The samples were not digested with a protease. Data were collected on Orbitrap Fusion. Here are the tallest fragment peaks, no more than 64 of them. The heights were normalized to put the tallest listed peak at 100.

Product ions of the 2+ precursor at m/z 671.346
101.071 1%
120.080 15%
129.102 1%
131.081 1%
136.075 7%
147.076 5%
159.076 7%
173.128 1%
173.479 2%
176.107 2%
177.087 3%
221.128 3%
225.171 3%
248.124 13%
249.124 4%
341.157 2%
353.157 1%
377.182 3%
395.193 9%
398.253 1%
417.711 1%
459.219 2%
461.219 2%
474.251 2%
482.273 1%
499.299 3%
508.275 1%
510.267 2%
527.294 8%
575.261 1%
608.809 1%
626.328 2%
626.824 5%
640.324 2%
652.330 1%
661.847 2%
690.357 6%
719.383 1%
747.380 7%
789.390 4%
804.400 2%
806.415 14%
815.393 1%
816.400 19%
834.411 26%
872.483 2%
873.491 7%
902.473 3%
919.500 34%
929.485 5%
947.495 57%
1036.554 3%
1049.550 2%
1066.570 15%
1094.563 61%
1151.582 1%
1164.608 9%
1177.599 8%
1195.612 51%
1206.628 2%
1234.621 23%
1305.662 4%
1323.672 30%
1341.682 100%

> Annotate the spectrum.
147.076: y2
248.124: y3
395.193: y4
508.275: y5
652.330: y7
815.393: y8
398.253: b3
527.294: b4
690.357: b5
747.380: b6
834.411: b7
417.711: b7^2
947.495: b8
474.251: b8^2
1094.563: b9
1195.612: b10
626.824: b11^2
377.182: y4-H2O
510.267: b4-NH3
816.400: b7-H2O
929.485: b8-H2O
1177.599: b10-H2O
1234.621: b11-H2O
499.299: a4
719.383: a6
806.415: a7
919.500: a8
1066.570: a9
1341.682: prec
131.081: internal TG-CO
159.076: internal TG
221.128: internal FT-CO
249.124: internal FT
101.071: Q immonium
120.080: F immonium
136.075: Y immonium

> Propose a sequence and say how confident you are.
RLQEYGSIFTGA (very strong, 99%)

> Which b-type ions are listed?
b3, b4, b5, b6, b7, b8, b9, b10 and b11.